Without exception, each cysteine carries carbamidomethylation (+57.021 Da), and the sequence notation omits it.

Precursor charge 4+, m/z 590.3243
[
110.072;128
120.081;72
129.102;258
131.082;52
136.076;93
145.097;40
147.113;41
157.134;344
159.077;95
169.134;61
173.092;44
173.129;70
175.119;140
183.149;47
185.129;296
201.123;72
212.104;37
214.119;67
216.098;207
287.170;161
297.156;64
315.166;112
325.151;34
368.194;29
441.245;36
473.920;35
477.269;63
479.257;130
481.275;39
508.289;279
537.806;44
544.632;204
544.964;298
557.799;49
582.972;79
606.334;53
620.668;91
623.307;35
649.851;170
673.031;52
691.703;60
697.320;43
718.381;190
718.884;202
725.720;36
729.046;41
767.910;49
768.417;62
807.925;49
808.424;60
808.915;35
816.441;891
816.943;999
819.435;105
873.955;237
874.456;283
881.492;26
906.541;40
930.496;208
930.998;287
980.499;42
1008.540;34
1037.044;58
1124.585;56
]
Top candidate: IATGGVIDPVHSHRVPVDVAYR
Match confidence: 0.99
Modified residues: none
Elemental formula: C105H168N32O30
Calculated monoisotopic mass: 2357.2604 Da
Matched intensity: 82%
Backbone bonds with an ion: 14 of 21
Residues whose order the peaks leave open: I1-A2, G5-V6, R14-V15, P16-D18, V19-Y21
Ion assignments: y14^2 isotope = 816.943; y14^2 = 816.441; a2 = 157.134; y14^3 isotope = 544.964; b2 = 185.129; y16^2 isotope = 930.998; y15^2 isotope = 874.456; y4 = 508.289; y15^2 = 873.955; y16^2 = 930.496; internal TGG = 216.098; y14^3 = 544.632; y12^2 isotope = 718.884; y12^2 = 718.381; y11^2 = 649.851; y1 = 175.119; y12^3 = 479.257; immonium H = 110.072; internal TGGV = 315.166; y7 = 819.435; internal TG = 159.077; immonium Y = 136.076; y16^3 = 620.668; y15^3 = 582.972; internal GGV = 214.119; y13^2 isotope = 768.417; y14-17^2 isotope = 808.424; y19^3 = 691.703; y19^2 = 1037.044; y10^2 = 606.334; internal TG-28 = 131.082; y14-17^2 = 807.925; y13^2 = 767.910; y9^2 = 537.806; internal AT = 173.092; internal AT-28 = 145.097; b6-18 = 481.275; y18^2 = 1008.540

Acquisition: The sample was sourced from Homo sapiens. Recorded for this sample: material: peripheral blood mononuclear cells; treatment: inflammatory stimulation plus dexamethasone; extract: nuclear proteins; method: Q Exactive LC-MS/MS. Fragmented by HCD.